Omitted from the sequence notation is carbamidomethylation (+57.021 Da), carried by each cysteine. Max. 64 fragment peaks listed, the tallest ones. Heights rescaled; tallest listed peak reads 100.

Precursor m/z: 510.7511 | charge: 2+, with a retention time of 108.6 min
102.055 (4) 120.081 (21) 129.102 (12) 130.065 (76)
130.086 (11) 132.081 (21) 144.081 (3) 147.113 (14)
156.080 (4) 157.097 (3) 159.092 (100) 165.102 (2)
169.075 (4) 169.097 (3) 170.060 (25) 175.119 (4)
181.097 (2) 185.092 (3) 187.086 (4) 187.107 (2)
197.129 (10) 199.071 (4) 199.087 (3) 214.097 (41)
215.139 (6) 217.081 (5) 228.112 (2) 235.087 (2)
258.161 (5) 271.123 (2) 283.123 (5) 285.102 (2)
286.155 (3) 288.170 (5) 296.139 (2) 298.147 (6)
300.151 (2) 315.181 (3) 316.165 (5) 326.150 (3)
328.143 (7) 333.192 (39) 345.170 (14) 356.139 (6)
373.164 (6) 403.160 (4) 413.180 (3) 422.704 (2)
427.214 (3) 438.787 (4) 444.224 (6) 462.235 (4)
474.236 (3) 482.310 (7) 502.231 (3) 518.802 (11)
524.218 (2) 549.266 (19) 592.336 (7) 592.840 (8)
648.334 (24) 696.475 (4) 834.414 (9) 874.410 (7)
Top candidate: WWVSEWK
Conf.: secure, 99%
Calculated monoisotopic mass: 1019.4865 Da | Mass error: +1.1 ppm | Backbone bonds with an ion: 6 of 6 | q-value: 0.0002 | Order not shown by the fragments: none
Fragment matches:
  147.113 y1
  333.192 y2
  462.235 y3
  549.266 y4
  648.334 y5
  834.414 y6
  373.164 b2
  129.102 y1-H2O
  130.086 y1-NH3
  315.181 y2-H2O
  316.165 y2-NH3
  444.224 y3-H2O
  345.170 a2
  403.160 internal-SEW
  502.231 internal-WVSE
  102.055 E immonium
  159.092 W immonium

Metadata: The biological source of the sample is Chlamydomonas reinhardtii. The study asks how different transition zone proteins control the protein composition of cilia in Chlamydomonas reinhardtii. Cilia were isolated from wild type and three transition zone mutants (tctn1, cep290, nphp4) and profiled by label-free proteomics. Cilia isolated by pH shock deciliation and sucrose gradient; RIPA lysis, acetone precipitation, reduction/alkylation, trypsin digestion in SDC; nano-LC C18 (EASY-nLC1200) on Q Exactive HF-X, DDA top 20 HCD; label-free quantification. Experimental condition: strain: 21gr (CC-1690, mt+); genotype: wild type; material: cilia. The digest was prepared with trypsin. Which fragmentation method? HCD.